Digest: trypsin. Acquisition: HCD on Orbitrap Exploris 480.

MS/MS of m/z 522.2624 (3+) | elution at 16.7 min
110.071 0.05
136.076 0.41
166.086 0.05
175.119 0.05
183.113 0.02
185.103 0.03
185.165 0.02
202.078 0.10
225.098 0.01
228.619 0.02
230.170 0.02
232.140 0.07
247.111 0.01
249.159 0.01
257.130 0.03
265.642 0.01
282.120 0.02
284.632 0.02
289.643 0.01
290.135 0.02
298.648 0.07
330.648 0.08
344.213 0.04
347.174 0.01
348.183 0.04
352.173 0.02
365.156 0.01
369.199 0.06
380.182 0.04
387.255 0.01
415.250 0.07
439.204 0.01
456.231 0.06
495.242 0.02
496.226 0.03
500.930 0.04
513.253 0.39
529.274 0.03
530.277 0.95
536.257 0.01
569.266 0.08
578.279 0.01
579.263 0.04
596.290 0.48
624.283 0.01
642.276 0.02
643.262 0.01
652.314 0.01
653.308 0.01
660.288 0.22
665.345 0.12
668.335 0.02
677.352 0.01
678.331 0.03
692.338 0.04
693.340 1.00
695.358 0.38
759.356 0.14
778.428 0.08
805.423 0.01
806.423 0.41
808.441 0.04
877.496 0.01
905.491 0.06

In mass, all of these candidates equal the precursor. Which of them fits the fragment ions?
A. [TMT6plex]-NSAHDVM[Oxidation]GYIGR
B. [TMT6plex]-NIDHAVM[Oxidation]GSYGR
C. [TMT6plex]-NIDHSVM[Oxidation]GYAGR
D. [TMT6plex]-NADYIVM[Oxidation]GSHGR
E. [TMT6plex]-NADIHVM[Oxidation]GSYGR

Option D.

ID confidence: 0.99
Marked peaks: {"175.119": "y1", "232.140": "y2", "369.199": "y3", "185.103": "y3 2+", "456.231": "y4", "228.619": "y4 2+", "513.253": "y5", "257.130": "y5 2+", "660.288": "y6", "330.648": "y6 2+", "759.356": "y7", "380.182": "y7 2+", "344.213": "b1", "415.250": "b2", "530.277": "b3", "693.340": "b4", "806.423": "b5", "905.491": "b6", "352.173": "y3-NH3", "439.204": "y4-NH3", "495.242": "y5-H2O", "496.226": "y5-NH3", "596.290": "y6-CH4SO", "642.276": "y6-H2O", "643.262": "y6-NH3", "298.648": "y6-CH4SO 2+", "695.358": "y7-CH4SO", "348.183": "y7-CH4SO 2+", "808.441": "y8-CH4SO", "387.255": "a2", "665.345": "a4", "778.428": "a5", "877.496": "a6", "500.930": "parent-CH4SO 3+", "225.098": "internal SH", "247.111": "internal VM[Oxidation]", "282.120": "internal GSH", "110.071": "imm(H)", "136.076": "imm(Y)", "230.170": "cleaved tag"}